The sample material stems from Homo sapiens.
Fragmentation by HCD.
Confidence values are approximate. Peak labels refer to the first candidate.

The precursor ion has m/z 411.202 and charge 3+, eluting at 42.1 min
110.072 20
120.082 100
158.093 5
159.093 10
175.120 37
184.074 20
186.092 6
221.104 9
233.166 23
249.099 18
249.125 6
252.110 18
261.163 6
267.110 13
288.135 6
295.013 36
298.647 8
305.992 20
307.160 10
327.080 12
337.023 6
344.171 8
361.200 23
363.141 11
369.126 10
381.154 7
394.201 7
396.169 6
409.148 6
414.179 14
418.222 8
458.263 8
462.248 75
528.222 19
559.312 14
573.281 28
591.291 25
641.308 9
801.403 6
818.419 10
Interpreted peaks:
- 110.072: immonium H
- 120.082: immonium F
- 158.093: y1-NH3
- 159.093: immonium W
- 175.120: y1
- 249.099: internal EH-H2O
- 249.125: a2
- 252.110: internal HN
- 267.110: internal EH
- 288.135: internal TW
- 344.171: y2-NH3
- 361.200: y2
- 363.141: internal EHN-H2O
- 381.154: internal EHN
- 396.169: b3-H2O
- 414.179: b3
- 462.248: y3
- 528.222: b4
- 573.281: y4-H2O
- 591.291: y4
- 641.308: b5
- 818.419: y6
Call: FEHNLETWR 99%
Mods: none | Elemental formula: C56H78N16O16 | Calculated mass: 1230.5782 Da | Intensity explained: 68% | Backbone bonds with an ion: 6 of 8 | Observed mass: 1230.584 Da | Order not fixed by the main ion series: F1-H3